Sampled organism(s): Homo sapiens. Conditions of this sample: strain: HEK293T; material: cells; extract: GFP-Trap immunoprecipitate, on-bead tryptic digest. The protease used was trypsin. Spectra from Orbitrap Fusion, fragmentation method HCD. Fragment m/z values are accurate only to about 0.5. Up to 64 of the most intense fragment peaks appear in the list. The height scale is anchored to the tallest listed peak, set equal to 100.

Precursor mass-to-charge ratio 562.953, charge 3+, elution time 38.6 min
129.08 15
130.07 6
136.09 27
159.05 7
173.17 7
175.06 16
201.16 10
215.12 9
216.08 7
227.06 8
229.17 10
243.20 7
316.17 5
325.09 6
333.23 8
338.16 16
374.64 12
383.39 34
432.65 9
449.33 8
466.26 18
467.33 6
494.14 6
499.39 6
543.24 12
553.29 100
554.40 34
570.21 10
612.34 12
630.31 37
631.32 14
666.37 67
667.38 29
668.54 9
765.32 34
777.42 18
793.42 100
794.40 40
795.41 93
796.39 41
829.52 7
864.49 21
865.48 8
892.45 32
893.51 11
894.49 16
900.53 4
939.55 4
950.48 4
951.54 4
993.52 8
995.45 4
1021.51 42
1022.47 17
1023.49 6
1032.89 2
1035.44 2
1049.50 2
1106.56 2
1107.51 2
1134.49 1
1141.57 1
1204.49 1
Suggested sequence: ALRSDSYVELSQYR
Posterior probability: 0.99
Molecular formula: C73H115N21O25; Calculated mass: 1685.8373 Da; Explained intensity: 74%; Order not fixed by the main ion series: A1-S4, S6-Y7
Fragment assignments: 175.06 y1, 338.16 y2, 466.26 y3, 553.29 y4, 666.37 y5, 795.41 y6, 894.49 y7, 215.12 b4(2+), 543.24 b5, 793.42 b7, 892.45 b8, 1021.51 b9, 777.42 y6-H2O, 612.34 b6-H2O, 864.49 a8, 993.52 a9, 630.31 b6 or y10(2+), 136.09 imm Y, 467.33 y3 iso1, 554.40 y4 iso1, 667.38 y5 iso1, 794.40 b7 iso1, 796.39 y6 iso1, 893.51 b8 iso1, 1022.47 b9 iso1